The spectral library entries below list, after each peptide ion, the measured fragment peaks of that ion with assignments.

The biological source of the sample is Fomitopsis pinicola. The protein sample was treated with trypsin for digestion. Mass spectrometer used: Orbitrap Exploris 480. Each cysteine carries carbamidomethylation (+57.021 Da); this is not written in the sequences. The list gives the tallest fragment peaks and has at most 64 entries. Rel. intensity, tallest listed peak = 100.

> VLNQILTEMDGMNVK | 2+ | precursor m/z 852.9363
137.007: 7
151.063: 7
185.165: 13 a2
213.161: 11 b2
226.533: 60
226.564: 100
243.108: 25
272.171: 11
316.551: 8
327.201: 10 b3
343.056: 8
356.193: 12 internal-LNQ
455.262: 14 b4
548.290: 12 y5
923.400: 9 y8
1024.448: 27 y9
1137.529: 33 y10
1250.583: 17
1251.624: 14
Confidence: 0.99

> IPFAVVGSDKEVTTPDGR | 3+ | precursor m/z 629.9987
120.081: 22 F immonium
129.102: 36
132.830: 5
136.076: 12
147.112: 7
150.056: 4
183.150: 11 a2
211.145: 11 b2
217.134: 19 internal-PF-CO
219.113: 7 internal-FA
219.150: 9
226.120: 6
226.551: 100
232.140: 32 y2
232.748: 5
245.129: 20 internal-PF
316.165: 27 internal-PFA
318.184: 9 internal-FAV
387.238: 5
388.891: 6
415.234: 14 internal-PFAV
444.221: 20 y4
502.269: 5
514.295: 6
517.226: 5
545.267: 9 y5
592.303: 9 y17+++
631.800: 9
646.314: 26 y6
671.842: 5 y13-H2O++
680.838: 22 y13++
730.381: 12 y14++
730.871: 10
745.380: 22 y7
756.878: 6 y15-H2O++
765.891: 20 y15++
772.308: 7
839.436: 16 y16++
874.426: 11 y8
875.418: 6
887.956: 8 y17++
904.489: 7
1017.570: 6
1018.572: 6
1032.545: 6
1261.591: 11 y12
1360.670: 5 y13
1774.511: 5
Confidence: 0.99